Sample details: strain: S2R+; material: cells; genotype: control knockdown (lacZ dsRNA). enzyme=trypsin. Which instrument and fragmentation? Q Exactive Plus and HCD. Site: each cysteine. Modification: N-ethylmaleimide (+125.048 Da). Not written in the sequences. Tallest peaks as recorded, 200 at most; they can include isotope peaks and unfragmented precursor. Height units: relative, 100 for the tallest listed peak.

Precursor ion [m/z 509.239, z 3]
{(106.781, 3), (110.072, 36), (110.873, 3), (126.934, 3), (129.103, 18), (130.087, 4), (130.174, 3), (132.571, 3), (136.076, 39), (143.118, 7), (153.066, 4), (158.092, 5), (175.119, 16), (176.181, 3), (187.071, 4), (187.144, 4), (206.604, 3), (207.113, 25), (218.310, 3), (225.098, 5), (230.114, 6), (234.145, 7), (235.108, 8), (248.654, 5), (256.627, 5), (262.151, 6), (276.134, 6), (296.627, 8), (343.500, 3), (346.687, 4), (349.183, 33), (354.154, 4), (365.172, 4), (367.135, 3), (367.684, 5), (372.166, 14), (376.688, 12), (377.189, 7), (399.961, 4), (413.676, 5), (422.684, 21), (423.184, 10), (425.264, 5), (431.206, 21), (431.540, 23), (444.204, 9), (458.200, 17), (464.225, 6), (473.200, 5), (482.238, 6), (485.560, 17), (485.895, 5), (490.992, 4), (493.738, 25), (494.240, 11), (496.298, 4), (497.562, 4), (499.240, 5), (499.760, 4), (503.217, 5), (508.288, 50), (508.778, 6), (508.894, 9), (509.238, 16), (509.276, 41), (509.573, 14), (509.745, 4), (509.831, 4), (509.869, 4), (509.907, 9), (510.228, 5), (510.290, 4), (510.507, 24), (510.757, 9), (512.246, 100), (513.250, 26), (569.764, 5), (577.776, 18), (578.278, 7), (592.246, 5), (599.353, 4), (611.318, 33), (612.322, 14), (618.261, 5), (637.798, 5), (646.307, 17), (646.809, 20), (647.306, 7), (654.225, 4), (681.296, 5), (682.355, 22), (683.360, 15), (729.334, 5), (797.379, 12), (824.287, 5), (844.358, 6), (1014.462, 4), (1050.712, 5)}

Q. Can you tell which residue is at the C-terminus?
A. R, arginine.

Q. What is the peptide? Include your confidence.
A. AYHNDKDAVYSSR (confidence 0.99)

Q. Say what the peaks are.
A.
H immonium: 110.072
Y immonium: 136.076
y1-17: 158.092
y1: 175.119
internal-DA: 187.071
a2: 207.113
b2: 235.108
y4^2+: 256.627
y2: 262.151
y3: 349.183
b3-18: 354.154
b6^2+: 365.172
internal-HND: 367.135
b3: 372.166
b7-18^2+: 413.676
b7^2+: 422.684
b7^2+ iso1: 423.184
y11^3+: 431.206
y11^3+ iso1: 431.540
b8^2+: 458.200
internal-NDKD: 473.200
y12^3+: 485.560
y12^3+ iso1: 485.895
y4-18: 494.240
parent^3+: 509.238
parent^3+ iso1: 509.573
y4: 512.246
y4 iso1: 513.250
y10^2+: 577.776
y10^2+ iso1: 578.278
y5: 611.318
y5 iso1: 612.322
y11-17^2+: 637.798
y11^2+: 646.307
y11^2+ iso1: 646.809
y11^2+ iso2: 647.306
y6: 682.355
y6 iso1: 683.360
b6: 729.334
y7: 797.379
b7: 844.358
b9: 1014.462